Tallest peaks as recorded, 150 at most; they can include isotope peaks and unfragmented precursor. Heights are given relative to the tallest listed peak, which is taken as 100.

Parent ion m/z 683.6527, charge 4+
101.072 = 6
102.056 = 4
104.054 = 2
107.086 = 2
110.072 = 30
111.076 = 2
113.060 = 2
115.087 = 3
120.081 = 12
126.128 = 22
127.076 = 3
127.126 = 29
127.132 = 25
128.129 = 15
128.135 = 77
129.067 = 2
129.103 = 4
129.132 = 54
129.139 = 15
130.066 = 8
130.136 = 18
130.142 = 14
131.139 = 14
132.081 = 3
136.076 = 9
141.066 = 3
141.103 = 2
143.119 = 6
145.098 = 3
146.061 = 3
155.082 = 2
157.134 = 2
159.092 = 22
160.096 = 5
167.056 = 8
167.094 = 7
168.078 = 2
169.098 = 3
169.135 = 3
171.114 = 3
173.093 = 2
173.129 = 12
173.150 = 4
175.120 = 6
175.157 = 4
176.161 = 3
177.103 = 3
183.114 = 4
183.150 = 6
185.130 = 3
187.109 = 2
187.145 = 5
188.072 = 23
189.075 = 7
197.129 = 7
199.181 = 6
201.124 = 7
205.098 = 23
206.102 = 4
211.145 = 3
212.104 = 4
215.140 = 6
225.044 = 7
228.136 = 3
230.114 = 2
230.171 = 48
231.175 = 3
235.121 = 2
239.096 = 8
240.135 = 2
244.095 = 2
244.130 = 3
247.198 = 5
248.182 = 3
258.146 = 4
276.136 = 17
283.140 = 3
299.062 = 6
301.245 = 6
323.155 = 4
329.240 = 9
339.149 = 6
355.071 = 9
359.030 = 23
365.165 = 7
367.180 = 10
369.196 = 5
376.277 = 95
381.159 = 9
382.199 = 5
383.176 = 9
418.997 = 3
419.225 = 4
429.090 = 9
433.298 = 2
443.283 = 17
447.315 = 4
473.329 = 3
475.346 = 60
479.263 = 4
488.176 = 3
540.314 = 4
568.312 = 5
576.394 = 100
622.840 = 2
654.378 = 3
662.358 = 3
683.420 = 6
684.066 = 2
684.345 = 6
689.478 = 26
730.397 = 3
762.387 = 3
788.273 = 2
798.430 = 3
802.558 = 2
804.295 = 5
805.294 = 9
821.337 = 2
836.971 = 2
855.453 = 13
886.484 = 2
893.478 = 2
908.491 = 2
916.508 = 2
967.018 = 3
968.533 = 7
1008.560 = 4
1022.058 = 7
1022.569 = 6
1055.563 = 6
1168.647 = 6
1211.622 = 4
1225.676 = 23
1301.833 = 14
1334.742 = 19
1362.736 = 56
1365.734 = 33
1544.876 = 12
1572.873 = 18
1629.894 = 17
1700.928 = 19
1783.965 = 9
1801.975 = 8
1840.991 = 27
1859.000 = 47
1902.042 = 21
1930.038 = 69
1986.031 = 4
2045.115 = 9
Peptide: (+229.16)-VNPNGSGISLGHPIGATGALITVK(+229.16)
Match confidence: 99%
Alternatives: none close
Modified residues: a TMT 6/10/11-plex tag on the N-terminus and a TMT 6/10/11-plex tag on K24
Theoretical neutral mass: 2730.5798 Da
Precursor error: +0.7 ppm
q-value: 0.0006
Taxon: Cupriavidus necator
Order not shown by the fragments: P3-N4, G5-S6
Annotated peaks:
ion	m/z
y3	576.394
y1	376.277
reporter ion	128.135
b19	1930.038
y2	475.346
b12	1362.736
reporter ion	129.132
tag ion	230.171
b18	1859.000
imm(H)	110.072
reporter ion	127.126
b18-H2O	1840.991
y4	689.478
reporter ion	127.132
b11	1225.676
reporter ion	126.128
a19	1902.042
b16	1700.928
a12	1334.742
reporter ion	130.136
b14	1572.873
b2	443.283
b15	1629.894
reporter ion	129.139
reporter ion	128.129
reporter ion	131.139
reporter ion	130.142
b7	855.453
internal-IS-CO	173.129
a14	1544.876
b17-H2O	1783.965
b1	329.240
b17	1801.975
b8	968.533
internal-IT-H2O	197.129
internal-IS	201.124
b20++	1022.058
internal-IT	215.140
internal-PI-CO	183.150
b10	1168.647
b9	1055.563
internal-GI-CO	143.119
a1	301.245
internal-GA-CO	101.072
internal-IT-CO	187.145
internal-NP	212.104
internal-SGI	258.146
internal-IS-H2O	183.114
tag ion isotope	231.175
internal-PI	211.145
b13++	730.397
b4	654.378
internal-GI	171.114
b6	798.430
internal-AT-CO	145.098
internal-AL	185.130
internal-GAT	230.114
imm(H) isotope	111.076
internal-HP	235.121
internal-GA	129.067
internal-AT	173.093
y5	802.558
internal-AT-H2O	155.082
internal-AL-CO	157.134
internal-SGI-H2O	240.135

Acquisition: Sampled organism(s): Cupriavidus necator H16. The sample: strain: H16; material: cells. Digestion enzyme: trypsin. Instrument used: Q Exactive. The software merged each recognised isotope cluster into one peak at charge 1.